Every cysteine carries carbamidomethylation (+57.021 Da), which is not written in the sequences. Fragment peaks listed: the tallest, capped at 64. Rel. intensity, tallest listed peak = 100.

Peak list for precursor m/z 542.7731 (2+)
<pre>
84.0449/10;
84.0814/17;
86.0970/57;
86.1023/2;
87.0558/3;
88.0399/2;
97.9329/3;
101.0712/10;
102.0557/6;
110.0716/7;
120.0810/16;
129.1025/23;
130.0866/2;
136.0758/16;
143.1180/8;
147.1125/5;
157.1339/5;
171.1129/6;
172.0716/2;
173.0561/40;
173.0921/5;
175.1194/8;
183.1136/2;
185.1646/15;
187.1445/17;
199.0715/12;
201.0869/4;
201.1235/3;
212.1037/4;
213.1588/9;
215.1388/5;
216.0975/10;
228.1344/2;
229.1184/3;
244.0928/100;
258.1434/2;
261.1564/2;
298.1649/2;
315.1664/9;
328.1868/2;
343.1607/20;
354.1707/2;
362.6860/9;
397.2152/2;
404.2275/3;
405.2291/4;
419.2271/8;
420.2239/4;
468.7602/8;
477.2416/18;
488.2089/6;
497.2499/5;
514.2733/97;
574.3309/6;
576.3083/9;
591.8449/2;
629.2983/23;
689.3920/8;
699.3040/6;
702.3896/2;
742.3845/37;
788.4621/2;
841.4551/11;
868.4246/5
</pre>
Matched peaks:
| m/z | ion |
|---|---|
| 175.1194 | y(1) |
| 514.2733 | y(5) |
| 629.2983 | y(6) |
| 742.3845 | y(7) |
| 841.4551 | y(8) |
| 173.0561 | b(2) |
| 244.0928 | b(3) |
| 343.1607 | b(4) |
| 497.2499 | y(5)-NH3 |
| 362.6860 | y(7)-H2O²⁺ |
| 88.0399 | a(1) |
| 216.0975 | a(3) |
| 315.1664 | a(4) |
| 143.1180 | internal AV-CO |
| 171.1129 | internal AV |
| 185.1646 | internal VL-CO |
| 201.1235 | internal LD-CO |
| 212.1037 | internal PN |
| 213.1588 | internal VL |
| 228.1344 | internal GAV |
| 229.1184 | internal LD |
| 328.1868 | internal VLD |
| 86.0970 | L/I immonium |
| 87.0558 | N immonium |
Candidate: DGAVLDPNAGR
Probability correct: 0.99
Modified residues: none | Formula: C44H73N15O17 | Calculated mass: 1083.5309 Da | Matched intensity: 64% | Cleavages seen: 6 of 10 | Species: Nematostella vectensis | Observed mass: 1083.532 Da | Stretches of unproven order: D1-G2, P7-G10

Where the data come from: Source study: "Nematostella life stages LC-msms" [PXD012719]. The sample is from Nematostella vectensis. The protease here was trypsin. The instrument was Q Exactive, and the fragmentation method was HCD.